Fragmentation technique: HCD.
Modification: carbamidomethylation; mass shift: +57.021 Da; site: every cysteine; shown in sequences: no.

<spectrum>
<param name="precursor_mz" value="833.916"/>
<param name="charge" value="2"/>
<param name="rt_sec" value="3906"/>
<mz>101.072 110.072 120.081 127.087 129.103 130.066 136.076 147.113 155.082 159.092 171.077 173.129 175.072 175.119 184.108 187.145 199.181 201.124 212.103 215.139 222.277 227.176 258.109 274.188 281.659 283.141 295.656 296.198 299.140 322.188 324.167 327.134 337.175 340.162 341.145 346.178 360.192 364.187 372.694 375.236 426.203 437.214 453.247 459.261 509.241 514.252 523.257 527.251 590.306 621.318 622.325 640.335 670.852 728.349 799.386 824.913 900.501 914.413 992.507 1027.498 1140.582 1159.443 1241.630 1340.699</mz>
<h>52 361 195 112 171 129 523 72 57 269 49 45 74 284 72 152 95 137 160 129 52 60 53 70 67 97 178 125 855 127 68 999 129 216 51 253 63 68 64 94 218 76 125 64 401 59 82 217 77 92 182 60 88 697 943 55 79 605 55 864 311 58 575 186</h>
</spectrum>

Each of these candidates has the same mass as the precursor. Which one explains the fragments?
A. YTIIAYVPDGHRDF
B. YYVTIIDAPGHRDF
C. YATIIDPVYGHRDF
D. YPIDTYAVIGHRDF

B
Matched b and y fragment ions: 1 for A, 15 for B, 1 for C and 1 for D.

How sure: 0.98
Assigned peaks:
m/z 110.072: H immonium
m/z 120.081: F immonium
m/z 127.087: int PG-CO
m/z 136.076: Y immonium
m/z 155.082: int PG
m/z 173.129: int VT-CO
m/z 187.145: int TI-CO
m/z 199.181: int II-CO
m/z 201.124: int VT
m/z 215.139: int TI
m/z 227.176: int II
m/z 299.140: a2+
m/z 327.134: b2+
m/z 341.145: int DAPG
m/z 346.178: int YVT-H2O
m/z 364.187: int YVT
m/z 426.203: b3+
m/z 437.214: y3+
m/z 509.241: b4-H2O+
m/z 514.252: y9++
m/z 527.251: b4+
m/z 621.318: y11++
m/z 622.325: b5-H2O+
m/z 640.335: b5+
m/z 670.852: y12++
m/z 728.349: y6+
m/z 799.386: y7+
m/z 824.913: precursor-H2O++
m/z 914.413: y8+
m/z 1027.498: y9+
m/z 1140.582: y10+
m/z 1241.630: y11+
m/z 1340.699: y12+